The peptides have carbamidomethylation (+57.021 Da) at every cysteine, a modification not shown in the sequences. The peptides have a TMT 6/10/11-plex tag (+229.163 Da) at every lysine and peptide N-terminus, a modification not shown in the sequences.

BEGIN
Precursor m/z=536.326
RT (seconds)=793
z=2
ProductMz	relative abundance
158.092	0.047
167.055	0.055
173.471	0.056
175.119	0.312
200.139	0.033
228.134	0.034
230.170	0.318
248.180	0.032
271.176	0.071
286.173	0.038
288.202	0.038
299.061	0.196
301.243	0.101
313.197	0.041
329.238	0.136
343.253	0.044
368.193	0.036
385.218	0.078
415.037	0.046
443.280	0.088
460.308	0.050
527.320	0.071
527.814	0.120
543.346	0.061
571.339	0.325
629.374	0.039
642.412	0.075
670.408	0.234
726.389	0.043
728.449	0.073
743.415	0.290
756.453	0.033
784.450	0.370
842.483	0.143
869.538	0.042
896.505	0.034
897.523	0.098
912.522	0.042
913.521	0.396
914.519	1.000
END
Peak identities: y1-NH3 (158.092), y1 (175.119), internal-QV-CO (200.139), internal-QV (228.134), tag ion (230.170), y2-NH3 (271.176), y2 (288.202), a1 (301.243), b1 (329.238), y3-NH3 (385.218), b2 (443.280), prec-H2O++ (527.320), prec-NH3++ (527.814), a3 (543.346), b3 (571.339), y5 (629.374), a4 (642.412), b4 (670.408), y6-NH3 (726.389), y6 (743.415), a5 (756.453), b5 (784.450)
Peptide: VNQVNLR - 99%
Elemental formula: C43[13C]4H83N14[15N]O13
Intensity explained: 55%
Cleavages seen: 6 of 6
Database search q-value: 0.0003
Protein: GCS light chain (CTHT_0051000, G0SD97)
Protein positions: 245-251
Precursor neutral mass: 1070.637 Da
Residues the ladder does not order: none

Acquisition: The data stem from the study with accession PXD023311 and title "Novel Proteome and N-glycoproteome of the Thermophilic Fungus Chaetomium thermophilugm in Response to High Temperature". Sample from Thermochaetoides thermophila. Experimental condition: strain: CGMCC 3.17990; material: mycelium; medium: CCM medium; time: 3 days growth; temperature: 30, 50 and 55 °C mixed in one TMT set; fraction: 1. The protease used was trypsin. The peptide ions were fragmented by HCD; the mass spectrometer was Q Exactive Plus.